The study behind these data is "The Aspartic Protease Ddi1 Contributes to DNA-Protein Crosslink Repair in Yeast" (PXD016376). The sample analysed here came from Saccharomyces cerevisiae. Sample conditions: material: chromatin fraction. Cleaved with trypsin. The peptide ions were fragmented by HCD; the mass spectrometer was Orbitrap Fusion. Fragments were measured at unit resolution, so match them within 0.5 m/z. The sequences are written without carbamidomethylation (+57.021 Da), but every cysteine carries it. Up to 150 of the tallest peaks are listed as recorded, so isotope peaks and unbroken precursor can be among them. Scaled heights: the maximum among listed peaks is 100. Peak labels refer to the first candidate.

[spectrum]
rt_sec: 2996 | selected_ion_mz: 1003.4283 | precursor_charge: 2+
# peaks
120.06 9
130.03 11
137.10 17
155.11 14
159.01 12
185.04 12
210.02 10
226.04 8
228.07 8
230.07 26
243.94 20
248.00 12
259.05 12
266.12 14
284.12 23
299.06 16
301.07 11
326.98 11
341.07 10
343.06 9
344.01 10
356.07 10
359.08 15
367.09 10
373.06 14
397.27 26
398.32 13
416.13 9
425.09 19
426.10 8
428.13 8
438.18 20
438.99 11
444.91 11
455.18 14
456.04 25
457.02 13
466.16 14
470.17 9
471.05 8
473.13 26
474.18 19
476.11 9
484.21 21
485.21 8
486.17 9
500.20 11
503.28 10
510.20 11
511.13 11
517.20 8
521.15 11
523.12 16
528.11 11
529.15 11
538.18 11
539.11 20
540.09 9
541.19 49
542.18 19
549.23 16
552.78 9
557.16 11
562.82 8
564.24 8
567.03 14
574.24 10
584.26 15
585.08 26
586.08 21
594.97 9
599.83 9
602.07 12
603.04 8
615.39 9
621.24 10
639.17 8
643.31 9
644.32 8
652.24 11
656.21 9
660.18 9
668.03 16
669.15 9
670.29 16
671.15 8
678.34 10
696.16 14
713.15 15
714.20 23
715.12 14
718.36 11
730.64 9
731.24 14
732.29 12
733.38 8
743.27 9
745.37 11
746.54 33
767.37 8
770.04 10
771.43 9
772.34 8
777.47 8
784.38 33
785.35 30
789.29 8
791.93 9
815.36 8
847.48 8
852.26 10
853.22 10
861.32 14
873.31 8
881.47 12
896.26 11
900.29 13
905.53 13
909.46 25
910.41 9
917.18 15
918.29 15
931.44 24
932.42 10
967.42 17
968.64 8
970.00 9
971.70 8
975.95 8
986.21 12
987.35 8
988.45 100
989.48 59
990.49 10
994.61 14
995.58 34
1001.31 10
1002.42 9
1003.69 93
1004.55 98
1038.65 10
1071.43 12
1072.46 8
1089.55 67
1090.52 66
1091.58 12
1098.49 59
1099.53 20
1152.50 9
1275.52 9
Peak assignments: 120.06 imm F, 137.10 y1-H2O, 155.11 y1, 159.01 imm W, 230.07 b3, 266.12 y2-H2O, 284.12 y2, 326.98 b4-NH3, 344.01 b4, 397.27 y3, 455.18 b5-H2O, 456.04 b5-NH3, 473.13 b5, 484.21 y4, 485.21 y4 iso1, 541.19 y5, 542.18 y5 iso1, 574.24 a6, 584.26 b6-H2O, 585.08 b6-NH3, 670.29 y6, 671.15 y6 iso1, 713.15 b7-H2O, 714.20 b7-NH3, 731.24 b7, 784.38 y7, 900.29 b8-NH3, 931.44 y8, 932.42 y8 iso1, 988.45 y9, 989.48 y9 iso1, 994.61 p-H2O²⁺, 1001.31 b9-NH3, 1089.55 y10, 1275.52 y11
Top hit: GGDNEEEWTGFNEGSLEK[Label:13C(6)15N(2)]
Chance of being right: 0.99
Other possibilities: nothing close
Molecular formula: C78[13C]6H120N20[15N]2O35
Monoisotopic mass: 2004.8428 Da
Error: -0.4 ppm
Explained intensity: 33%
Bond coverage: 14 of 17
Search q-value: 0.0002
Source protein: 27S pre-rRNA (guanosine(2922)-2'-O)-methyltransferase (SPB1, P25582)
Observed mass: 2004.842 Da